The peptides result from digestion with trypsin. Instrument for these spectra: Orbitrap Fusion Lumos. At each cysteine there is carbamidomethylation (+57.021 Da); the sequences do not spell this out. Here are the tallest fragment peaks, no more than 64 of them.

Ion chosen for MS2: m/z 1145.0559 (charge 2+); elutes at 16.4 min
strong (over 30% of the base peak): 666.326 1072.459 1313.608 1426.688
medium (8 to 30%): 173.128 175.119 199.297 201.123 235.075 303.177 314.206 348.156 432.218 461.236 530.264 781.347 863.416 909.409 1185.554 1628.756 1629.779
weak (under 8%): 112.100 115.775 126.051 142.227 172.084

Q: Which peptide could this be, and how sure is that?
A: SLLSM[Oxidation]LSDLQIYQDSFEQR, confident, 99%

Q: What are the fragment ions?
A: 173.128 = a(2); 175.119 = y(1); 201.123 = b(2); 235.075 = int(SM[Oxidation]); 303.177 = y(2); 314.206 = b(3); 348.156 = int(LSM[Oxidation]); 432.218 = y(3); 530.264 = b(5)-H2O; 666.326 = y(5); 781.347 = y(6); 863.416 = b(8); 909.409 = y(7); 1072.459 = y(8); 1185.554 = y(9); 1313.608 = y(10); 1426.688 = y(11); 1628.756 = y(13)